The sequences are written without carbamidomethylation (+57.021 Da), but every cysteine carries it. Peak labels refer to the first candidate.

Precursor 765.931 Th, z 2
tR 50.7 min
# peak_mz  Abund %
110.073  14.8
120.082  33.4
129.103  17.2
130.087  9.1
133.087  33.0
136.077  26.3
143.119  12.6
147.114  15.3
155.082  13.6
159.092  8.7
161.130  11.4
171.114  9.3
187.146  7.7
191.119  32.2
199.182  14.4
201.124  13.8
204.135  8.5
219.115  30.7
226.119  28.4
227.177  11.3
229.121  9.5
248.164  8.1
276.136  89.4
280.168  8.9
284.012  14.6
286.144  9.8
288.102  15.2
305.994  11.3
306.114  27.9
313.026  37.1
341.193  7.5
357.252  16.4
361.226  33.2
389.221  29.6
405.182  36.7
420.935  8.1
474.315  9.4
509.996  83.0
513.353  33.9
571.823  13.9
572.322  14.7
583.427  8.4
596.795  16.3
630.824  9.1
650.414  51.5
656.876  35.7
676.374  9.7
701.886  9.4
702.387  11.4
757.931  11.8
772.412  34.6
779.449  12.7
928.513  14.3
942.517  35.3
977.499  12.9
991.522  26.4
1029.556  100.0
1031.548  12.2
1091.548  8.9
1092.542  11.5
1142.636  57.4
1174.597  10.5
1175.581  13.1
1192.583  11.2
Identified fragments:
mz,ion
147.114,y1
357.252,y3
513.353,y4
650.414,y5
779.449,y6
942.517,y7
1029.556,y8
1142.636,y9
571.823,y9 2+
656.876,y11 2+
219.115,b2
276.136,b3
389.221,b4
1174.597,b10
129.103,y1-H2O
130.087,y1-NH3
191.119,a2
361.226,a4
143.119,internal-GI-CO
171.114,internal-GI
199.182,internal-IL-CO
201.124,internal-LS
227.177,internal-IL
110.073,immonium H
120.082,immonium F
136.077,immonium Y
572.322,y9 2+ M+1
Rank 1: AFGILSYEHRPLK
Confidence: near certain
Close rivals: -
Modified residues: none
Chemical formula: C72H111N19O18
Monoisotopic mass: 1529.8354 Da
Intensity explained: 56%
Cleavages seen: 10 of 12
Protein: Mediator of RNA polymerase II transcription subunit 12 (MED12, Q93074)
Protein's organism: Homo sapiens
Observed mass: 1529.847 Da
Residues whose order the peaks leave open: A1-F2, P11-L12

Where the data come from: The sample material stems from Homo sapiens. These are HCD spectra.